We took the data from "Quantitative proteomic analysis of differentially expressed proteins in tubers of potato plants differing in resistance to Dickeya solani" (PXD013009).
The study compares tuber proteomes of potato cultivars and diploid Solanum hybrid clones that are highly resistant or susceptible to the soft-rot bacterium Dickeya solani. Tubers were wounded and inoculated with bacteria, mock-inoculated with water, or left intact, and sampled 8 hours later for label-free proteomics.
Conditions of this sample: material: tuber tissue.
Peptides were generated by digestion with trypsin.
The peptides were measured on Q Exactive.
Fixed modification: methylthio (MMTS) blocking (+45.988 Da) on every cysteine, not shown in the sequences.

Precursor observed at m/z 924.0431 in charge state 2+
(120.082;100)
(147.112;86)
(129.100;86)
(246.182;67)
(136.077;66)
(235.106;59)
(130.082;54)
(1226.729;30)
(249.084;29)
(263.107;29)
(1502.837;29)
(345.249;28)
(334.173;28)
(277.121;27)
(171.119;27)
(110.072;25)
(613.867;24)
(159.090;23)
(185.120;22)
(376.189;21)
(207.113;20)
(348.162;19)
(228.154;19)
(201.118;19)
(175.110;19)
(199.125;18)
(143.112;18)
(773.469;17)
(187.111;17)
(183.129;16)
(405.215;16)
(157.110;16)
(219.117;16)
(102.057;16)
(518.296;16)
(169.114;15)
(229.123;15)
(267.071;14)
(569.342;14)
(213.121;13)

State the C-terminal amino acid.
Lysine [K].

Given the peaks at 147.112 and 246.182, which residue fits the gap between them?
The gap equals 99.070 and corresponds to valine (V), which has a residue mass of 99.068.

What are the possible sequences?
YAVALVRPVSVAFEVVK
Posterior probability: 99%

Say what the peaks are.
120.082 [immonium F] | 147.112 [y1] | 246.182 [y2] | 136.077 [immonium Y] | 235.106 [b2] | 1226.729 [b12] | 1502.837 [b14] | 345.249 [y3] | 334.173 [b3] | 277.121 [int(FE)] | 613.867 [b12^2] | 376.189 [int(FEV)] | 207.113 [a2] | 773.469 [b7] | 405.215 [b4] | 102.057 [immonium E] | 518.296 [b5] | 569.342 [b11-H2O^2]

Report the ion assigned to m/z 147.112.
The identity of the m/z 147.112 peak is y1: the last residue (K), charge 1+.

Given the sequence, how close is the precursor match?
The deviation from the calculated m/z of 924.0431 is 0.0 ppm.

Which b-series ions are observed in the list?
b2, b3, b4, b5, b7, b12 and b14.

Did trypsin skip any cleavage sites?
No.